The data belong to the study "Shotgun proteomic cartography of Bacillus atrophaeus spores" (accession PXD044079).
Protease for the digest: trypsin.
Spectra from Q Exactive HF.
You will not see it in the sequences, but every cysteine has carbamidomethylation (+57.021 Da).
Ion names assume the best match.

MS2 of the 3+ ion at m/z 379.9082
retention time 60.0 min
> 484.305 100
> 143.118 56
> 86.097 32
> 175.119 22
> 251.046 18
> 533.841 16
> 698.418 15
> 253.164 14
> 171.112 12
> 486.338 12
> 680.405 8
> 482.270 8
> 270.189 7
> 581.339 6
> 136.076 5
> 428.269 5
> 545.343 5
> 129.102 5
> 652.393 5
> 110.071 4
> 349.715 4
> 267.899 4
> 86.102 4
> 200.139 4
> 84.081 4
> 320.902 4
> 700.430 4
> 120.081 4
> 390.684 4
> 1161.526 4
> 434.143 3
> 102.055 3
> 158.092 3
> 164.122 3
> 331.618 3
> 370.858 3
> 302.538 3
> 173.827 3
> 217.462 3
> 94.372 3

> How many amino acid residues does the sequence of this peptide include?
It contains 10 residues.

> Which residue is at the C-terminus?
Arginine, symbol R.

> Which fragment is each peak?
175.119 y1 | 486.338 y4 | 698.418 y6 | 349.715 y6++ | 484.305 y8++ | 533.841 y9++ | 171.112 b2 | 158.092 y1-NH3 | 680.405 y6-H2O | 143.118 a2 | 482.270 int LRPD | 86.097 immonium L/I

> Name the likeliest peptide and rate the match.
  AVLRPDVVIR, 99%